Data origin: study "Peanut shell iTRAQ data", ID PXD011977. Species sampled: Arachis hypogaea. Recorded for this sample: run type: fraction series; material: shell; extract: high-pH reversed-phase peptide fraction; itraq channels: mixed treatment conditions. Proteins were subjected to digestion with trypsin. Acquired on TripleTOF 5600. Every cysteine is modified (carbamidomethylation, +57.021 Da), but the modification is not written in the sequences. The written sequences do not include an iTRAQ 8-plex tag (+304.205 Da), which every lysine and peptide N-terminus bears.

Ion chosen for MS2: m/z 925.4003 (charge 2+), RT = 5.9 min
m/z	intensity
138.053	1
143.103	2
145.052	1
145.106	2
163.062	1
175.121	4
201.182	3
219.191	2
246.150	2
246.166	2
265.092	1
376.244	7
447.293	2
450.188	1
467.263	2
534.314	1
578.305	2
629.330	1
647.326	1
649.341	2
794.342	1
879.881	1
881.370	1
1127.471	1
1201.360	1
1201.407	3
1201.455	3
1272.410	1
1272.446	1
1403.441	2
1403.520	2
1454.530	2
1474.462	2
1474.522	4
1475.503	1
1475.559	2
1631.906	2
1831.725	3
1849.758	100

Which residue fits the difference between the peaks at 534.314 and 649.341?
The peaks are 115.027 apart, matching aspartate (D) with residue mass 115.027.

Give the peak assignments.
175.121,y1
376.244,b1
447.293,b2
534.314,b3
649.341,b4
794.342,y6
881.370,y7
1127.471,b8
1201.407,y9
1474.522,y12
1849.758,precursor

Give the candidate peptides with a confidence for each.
AASDCCSACICDR
Conf.: almost certain, 99%